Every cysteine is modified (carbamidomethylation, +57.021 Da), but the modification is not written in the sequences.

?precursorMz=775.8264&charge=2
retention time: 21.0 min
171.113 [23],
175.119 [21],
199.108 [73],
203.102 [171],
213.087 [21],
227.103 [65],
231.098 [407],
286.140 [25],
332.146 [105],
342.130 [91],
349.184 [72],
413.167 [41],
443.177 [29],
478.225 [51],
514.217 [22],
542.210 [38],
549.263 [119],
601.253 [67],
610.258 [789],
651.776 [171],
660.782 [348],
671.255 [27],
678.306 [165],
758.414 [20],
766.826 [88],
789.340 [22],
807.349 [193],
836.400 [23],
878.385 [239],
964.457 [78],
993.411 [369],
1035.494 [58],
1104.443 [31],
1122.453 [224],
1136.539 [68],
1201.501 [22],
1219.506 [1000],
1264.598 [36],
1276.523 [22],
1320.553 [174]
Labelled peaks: internal TP-CO (171.113), y1 (175.119), internal TP (199.108), a2 (203.102), b2-H2O (213.087), internal PE (227.103), b2 (231.098), b3 (332.146), internal PED (342.130), y3 (349.184), internal PEDA (413.167), internal TPED (443.177), y4 (478.225), internal PEDAE (542.210), y5 (549.263), y11-H2O 2+ (601.253), y11 2+ (610.258), y12-H2O 2+ (651.776), y12 2+ (660.782), internal PEDAEE (671.255), y6 (678.306), precursor-H2O 2+ (766.826), y7-H2O (789.340), y7 (807.349), y8 (878.385), y9 (993.411), y10-H2O (1104.443), y10 (1122.453), y11-H2O (1201.501), y11 (1219.506), y12 (1320.553)
Suggested sequence: TETPEDAEEAESSR (0.99)
PTMs: none
Formula: C60H95N17O31
Monoisotopic mass: 1549.6380 Da
Precursor error: +0.2 ppm
Matched intensity: 94%
Backbone bonds with an ion: 11 of 13
Taxon: Toxoplasma gondii
Stretches of unproven order: T1-E2

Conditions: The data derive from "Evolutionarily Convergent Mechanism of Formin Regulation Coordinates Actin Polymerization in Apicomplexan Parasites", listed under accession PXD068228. organism=Toxoplasma gondii ME49. Recorded for this sample: strain: ME49; extract: in-gel tryptic digest. Protease for the digest: trypsin. The instrument was Orbitrap Eclipse.